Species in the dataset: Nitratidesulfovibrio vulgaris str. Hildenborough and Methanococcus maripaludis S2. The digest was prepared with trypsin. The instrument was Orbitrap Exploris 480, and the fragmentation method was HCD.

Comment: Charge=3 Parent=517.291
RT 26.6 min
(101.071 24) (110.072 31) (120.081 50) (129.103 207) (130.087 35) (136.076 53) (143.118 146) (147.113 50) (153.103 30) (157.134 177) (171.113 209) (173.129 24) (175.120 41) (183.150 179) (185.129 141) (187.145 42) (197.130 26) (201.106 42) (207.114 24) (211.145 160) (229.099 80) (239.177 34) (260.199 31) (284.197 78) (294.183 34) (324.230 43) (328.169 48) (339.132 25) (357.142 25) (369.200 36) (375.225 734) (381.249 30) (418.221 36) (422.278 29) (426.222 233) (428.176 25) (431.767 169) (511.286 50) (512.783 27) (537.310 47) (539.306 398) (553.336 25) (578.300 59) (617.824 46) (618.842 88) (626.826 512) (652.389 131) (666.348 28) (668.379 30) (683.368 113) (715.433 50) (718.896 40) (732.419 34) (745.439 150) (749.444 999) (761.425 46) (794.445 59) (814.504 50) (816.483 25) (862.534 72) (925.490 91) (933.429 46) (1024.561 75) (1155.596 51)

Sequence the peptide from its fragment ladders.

Precursor neutral mass is 1548.851 Da (m/z 517.291, charge state 3+).

Beginning at water plus a proton (19.018), read the y ions from the C-terminus:
y1 147.113: +128.095 = K
y2 294.183: +147.070 = F
y3 422.278: +128.095 = K
y4 537.310: +115.032 = D
y5 666.348: +129.038 = E
y6 794.445: +128.097 = K
y7 925.490: +131.045 = M
y8 1024.561: +99.071 = V
y9 1155.596: +131.035 = M
From the final y ion to the full peptide (MH+): 394.26 = an unassigned stretch

Reading, N- to C-terminus: <gap 394.26>MVMKEDKFK (unresolved stretches are given as masses).

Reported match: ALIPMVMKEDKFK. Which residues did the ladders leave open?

394.26 Da is ALIP, whose residues add up to 394.258.
Calculated mass 1548.841 Da; observed 1548.851 Da.

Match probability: 99%
Peak labels: 626.826 = y10++, 129.103 = y1-H2O, 157.134 = a2, 185.129 = b2, 683.368 = y11++, 925.490 = y7, 1024.561 = y8, 794.445 = y6, 578.300 = y9++, 1155.596 = y9, 147.113 = y1, 120.081 = immonium F, 511.286 = prec-H2O+++, 328.169 = int. PMV, 537.310 = y4, 617.824 = y10-H2O++, 324.230 = int. LIP, 418.221 = y10+++, 130.087 = y1-NH3, 294.183 = y2, 422.278 = y3, 666.348 = y5, 512.783 = y8++
Probably co-isolated: GILPIIGGHR, 2+, precursor 516.82. Ions: 171.113 = b2, 175.120 = y1, 284.197 = b3, 369.200 = y3, 381.249 = b4, 426.222 = y4, 539.306 = y5, 652.389 = y6, 749.444 = y7, 862.534 = y8